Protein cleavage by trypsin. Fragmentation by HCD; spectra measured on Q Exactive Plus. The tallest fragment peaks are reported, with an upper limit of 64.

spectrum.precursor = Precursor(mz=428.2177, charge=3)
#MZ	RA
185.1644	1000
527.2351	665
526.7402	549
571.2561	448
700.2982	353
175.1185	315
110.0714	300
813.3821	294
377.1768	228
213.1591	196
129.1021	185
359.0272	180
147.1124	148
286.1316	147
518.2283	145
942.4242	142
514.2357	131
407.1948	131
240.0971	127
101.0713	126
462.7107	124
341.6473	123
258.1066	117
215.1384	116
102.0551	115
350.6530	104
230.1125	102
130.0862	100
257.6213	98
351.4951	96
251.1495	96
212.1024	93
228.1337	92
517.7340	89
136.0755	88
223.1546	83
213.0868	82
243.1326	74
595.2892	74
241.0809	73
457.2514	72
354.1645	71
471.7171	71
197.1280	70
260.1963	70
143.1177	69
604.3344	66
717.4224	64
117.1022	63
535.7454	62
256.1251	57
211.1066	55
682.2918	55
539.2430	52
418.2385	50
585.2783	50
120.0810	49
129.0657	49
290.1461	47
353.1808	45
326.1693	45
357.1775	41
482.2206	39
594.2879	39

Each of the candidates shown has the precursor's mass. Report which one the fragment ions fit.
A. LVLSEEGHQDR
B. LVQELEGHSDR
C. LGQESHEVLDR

Option B. Matched fragment ions of the b and y series: 5 for A, 16 for B and 3 for C.

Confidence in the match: very strong, 99%
Fragment annotation:
| m/z | ion |
|---|---|
| 101.0713 | imm. Q |
| 102.0551 | imm. E |
| 110.0714 | imm. H |
| 175.1185 | y1 |
| 185.1644 | a2 |
| 213.1591 | b2 |
| 215.1384 | EL-28 internal |
| 228.1337 | VQ internal |
| 230.1125 | QE-28 internal |
| 240.0971 | QE-18 internal |
| 243.1326 | EL internal |
| 257.6213 | y4^2+ |
| 258.1066 | QE internal |
| 286.1316 | y5^2+ |
| 290.1461 | y2 |
| 341.6473 | y6-18^2+ |
| 350.6530 | y6^2+ |
| 357.1775 | VQE internal |
| 377.1768 | y3 |
| 407.1948 | y7^2+ |
| 462.7107 | y8-18^2+ |
| 471.7171 | y8^2+ |
| 514.2357 | y4 |
| 526.7402 | y9-18^2+ |
| 527.2351 | y9-17^2+ |
| 535.7454 | y9^2+ |
| 571.2561 | y5 |
| 585.2783 | y10^2+ |
| 682.2918 | y6-18 |
| 700.2982 | y6 |
| 813.3821 | y7 |
| 942.4242 | y8 |